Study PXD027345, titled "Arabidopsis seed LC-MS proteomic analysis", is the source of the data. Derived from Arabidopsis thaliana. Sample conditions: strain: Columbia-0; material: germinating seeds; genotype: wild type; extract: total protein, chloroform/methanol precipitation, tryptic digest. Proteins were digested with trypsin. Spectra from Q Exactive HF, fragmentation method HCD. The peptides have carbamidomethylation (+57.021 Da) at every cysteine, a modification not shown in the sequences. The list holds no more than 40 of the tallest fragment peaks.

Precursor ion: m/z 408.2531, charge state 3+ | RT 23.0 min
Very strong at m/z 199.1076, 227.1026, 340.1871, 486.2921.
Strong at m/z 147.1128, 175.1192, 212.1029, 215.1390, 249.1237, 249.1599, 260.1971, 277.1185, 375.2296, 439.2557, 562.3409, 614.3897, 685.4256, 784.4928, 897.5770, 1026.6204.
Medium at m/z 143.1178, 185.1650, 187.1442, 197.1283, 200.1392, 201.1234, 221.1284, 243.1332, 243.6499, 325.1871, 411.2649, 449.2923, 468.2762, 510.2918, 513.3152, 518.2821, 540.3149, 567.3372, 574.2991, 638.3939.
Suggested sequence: VPELVAKPELK
Confidence in the match: near certain, 99%
Runners-up: none
Calculated monoisotopic mass: 1221.7333 Da
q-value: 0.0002
Organism: Arabidopsis thaliana
Neutral mass: 1221.737 Da
Order taken from the database: P8-E9
Matched peaks:
y1: 147.1128
y2: 260.1971
y4: 486.2921
y4^2: 243.6499
y5: 614.3897
y6: 685.4256
y7: 784.4928
y8: 897.5770
y8^2: 449.2923
y9: 1026.6204
y10^2: 562.3409
y10^3: 375.2296
b2: 197.1283
b4: 439.2557
int. PE-CO: 199.1076
int. AK: 200.1392
int. EL-CO: 215.1390
int. PE: 227.1026
int. EL: 243.1332
int. PEL: 340.1871
int. PELVA: 510.2918